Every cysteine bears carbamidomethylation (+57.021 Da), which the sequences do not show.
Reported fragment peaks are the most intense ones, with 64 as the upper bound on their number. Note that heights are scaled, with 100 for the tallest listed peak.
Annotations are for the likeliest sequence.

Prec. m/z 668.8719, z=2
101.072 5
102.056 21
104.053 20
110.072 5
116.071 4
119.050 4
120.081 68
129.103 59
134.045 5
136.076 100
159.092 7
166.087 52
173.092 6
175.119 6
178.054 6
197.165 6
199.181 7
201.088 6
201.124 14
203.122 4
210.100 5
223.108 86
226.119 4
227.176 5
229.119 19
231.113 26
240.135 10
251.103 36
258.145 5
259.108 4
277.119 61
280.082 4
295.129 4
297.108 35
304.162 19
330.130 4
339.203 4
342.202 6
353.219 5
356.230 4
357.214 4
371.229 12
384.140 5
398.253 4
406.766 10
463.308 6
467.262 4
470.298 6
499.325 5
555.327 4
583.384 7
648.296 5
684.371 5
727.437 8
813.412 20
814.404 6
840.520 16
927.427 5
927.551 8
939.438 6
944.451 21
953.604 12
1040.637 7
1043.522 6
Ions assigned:
y(1) +D	134.045
y(2) +Y	297.108
y(3) +S	384.140
b(2) +KE	258.145
b(3) +I	371.229
b(4) +K	499.325
b(6) +DL	727.437
b(7) +L	840.520
b(8) +I	953.604
b(9) +S	1040.637
b(2)-H2O	240.135
b(3)-H2O	353.219
int DLL	342.202
int IKD	357.214
int IKDL	470.298
Imm-E	102.056
Imm-Y	136.076
Candidate: KEIKDLLISYD (0.99)
Modifications: none
Precursor mass error: +0.5 ppm
Matched intensity: 28%
Backbone bonds with an ion: 8 of 10
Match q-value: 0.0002
Residues whose order the peaks leave open: K1-E2, D5-L6

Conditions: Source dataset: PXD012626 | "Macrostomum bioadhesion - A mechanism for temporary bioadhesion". The biological material was derived from Macrostomum lignano. Sample details: strain: DV1; material: tail tissue; extract: deglycosylated. The proteins had been digested by Lys-N. The fragmentation method was HCD, and the measurements were made on Q Exactive.